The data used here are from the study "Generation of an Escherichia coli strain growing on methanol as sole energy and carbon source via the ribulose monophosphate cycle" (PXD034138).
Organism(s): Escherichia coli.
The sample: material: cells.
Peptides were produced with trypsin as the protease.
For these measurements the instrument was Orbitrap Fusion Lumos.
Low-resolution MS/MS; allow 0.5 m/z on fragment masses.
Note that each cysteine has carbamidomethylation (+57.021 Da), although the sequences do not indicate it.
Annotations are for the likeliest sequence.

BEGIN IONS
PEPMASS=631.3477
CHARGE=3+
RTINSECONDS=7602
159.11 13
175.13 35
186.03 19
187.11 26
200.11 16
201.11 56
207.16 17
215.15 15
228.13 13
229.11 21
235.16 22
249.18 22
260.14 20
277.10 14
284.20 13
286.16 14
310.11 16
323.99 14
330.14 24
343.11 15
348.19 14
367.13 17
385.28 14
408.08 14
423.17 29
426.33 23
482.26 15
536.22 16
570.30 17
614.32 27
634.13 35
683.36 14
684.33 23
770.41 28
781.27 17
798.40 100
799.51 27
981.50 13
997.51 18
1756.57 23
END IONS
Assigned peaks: 260.14 is y2 +LK, 423.17 is y3 +Y, 536.22 is y4 +I, 683.36 is y5 +F, 770.41 is y6 +S, 997.51 is y8 +NL, 229.11 is b2 +DL, 684.33 is b6, 343.11 is b6 2+, 798.40 is b7 +N, 781.27 is b7-NH3, 201.11 is a2, 981.50 is a9, 799.51 is b7 13C
First choice: DLLREGNPNLSFIYLK
Reliability: high, 99%
Mass error: +0.5 ppm
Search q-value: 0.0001
Observed mass: 1891.021 Da
Residues whose order the peaks leave open: D1-L2, L3-G6, N9-L10, L15-K16